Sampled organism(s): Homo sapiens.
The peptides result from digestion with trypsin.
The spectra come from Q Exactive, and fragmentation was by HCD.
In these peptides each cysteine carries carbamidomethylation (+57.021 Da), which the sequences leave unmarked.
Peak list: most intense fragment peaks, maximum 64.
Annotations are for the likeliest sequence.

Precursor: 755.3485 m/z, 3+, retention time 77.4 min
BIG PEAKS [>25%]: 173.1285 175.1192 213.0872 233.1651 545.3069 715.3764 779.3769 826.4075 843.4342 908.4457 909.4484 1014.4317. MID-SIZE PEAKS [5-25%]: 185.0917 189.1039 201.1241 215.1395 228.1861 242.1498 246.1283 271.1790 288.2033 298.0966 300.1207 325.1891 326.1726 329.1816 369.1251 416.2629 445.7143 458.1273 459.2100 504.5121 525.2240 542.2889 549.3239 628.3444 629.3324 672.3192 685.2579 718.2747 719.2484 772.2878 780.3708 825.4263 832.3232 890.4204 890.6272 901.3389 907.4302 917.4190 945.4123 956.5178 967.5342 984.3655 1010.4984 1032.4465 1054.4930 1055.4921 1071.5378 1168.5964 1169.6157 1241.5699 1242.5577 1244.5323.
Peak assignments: 175.1192 y1, 288.2033 y2, 416.2629 y3, 545.3069 y4, 779.3769 y6, 907.4302 y7, 718.2747 b5, 832.3232 b7, 945.4123 b8, 1032.4465 b9, 1244.5323 b11, 271.1790 y2-NH3, 628.3444 y5-CH4SO, 715.3764 y6-CH4SO, 843.4342 y7-CH4SO, 890.4204 y7-NH3, 445.7143 y7-NH3++, 956.5178 y8-CH4SO, 1168.5964 y10-CH4SO, 1014.4317 b9-H2O, 233.1651 a2, 917.4190 a8, 300.1207 SPD internal, 326.1726 PDL internal, 329.1816 LQS internal, 458.1273 CCH internal
Best candidate: IFCCHGGLSPDLQSM(ox)EQIR
Reliability: confident, 99%
Modifications: oxidation on M15
Elemental formula: C94H150N28O31S3
Error: +2.3 ppm
Matched intensity: 55%
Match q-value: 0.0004
Neutral mass: 2263.024 Da